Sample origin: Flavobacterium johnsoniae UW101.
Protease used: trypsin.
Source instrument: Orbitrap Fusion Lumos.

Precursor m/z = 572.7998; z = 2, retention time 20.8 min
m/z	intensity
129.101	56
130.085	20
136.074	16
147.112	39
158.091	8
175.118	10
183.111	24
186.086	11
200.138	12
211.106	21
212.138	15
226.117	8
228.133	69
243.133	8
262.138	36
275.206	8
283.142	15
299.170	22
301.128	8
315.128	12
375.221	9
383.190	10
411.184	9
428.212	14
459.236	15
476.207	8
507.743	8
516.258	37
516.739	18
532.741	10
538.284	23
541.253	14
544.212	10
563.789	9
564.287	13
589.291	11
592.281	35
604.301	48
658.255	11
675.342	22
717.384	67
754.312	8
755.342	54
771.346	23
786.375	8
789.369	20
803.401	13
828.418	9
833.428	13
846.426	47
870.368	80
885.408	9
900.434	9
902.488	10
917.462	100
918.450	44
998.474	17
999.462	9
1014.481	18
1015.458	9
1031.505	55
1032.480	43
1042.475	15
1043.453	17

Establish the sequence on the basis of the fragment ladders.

Precursor m/z 572.7998, charge 2+, neutral mass 1143.585 Da.

The y series is read from the C-terminus and starts from water plus a proton (19.018):
y1 147.112: +128.094 = K
y2 262.138: +115.026 = D
y ion 604.301: +342.163 = a gap that may be R + W (this step gives no order)
y ion 717.384: +113.083 = L/I
y ion 846.426: +129.042 = E
y ion 917.462: +71.036 = A
y ion 1031.505: +114.043 = N
From the final y ion to the whole peptide (MH+): 113.09 = L/I

b series, N-terminal residue first, counted from a proton (1.007):
b2 228.133: +227.126 = a gap that may be A + R, or L/I + N, or Q + V (this step gives no order)
b3 299.170: +71.037 = A
b4 428.212: +129.042 = E

That gives LNAEL<342.163>DK; these steps do not settle the rest. I and L are not distinguished.

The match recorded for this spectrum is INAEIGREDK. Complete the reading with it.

342.163 = GRE (calculated 342.165)
Total: 1143.588 Da calculated, 1143.585 Da from the precursor.

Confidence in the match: almost certain, 99%
Peak annotations:
mz,ion
129.101,y1-H2O
130.085,y1-NH3
147.112,y1
158.091,internal-NA-CO
186.086,internal-NA
200.138,a2
211.106,b2-NH3
228.133,b2
243.133,internal-EI
262.138,y2
299.170,b3
315.128,internal-NAE
411.184,b4-NH3
428.212,b4
459.236,y8(2+)
507.743,y9-NH3(2+)
516.258,y9(2+)
563.789,precursor-H2O(2+)
564.287,precursor-NH3(2+)
604.301,y5
717.384,y6
828.418,y7-H2O
846.426,y7
900.434,y8-NH3
917.462,y8
1014.481,y9-NH3
1031.505,y9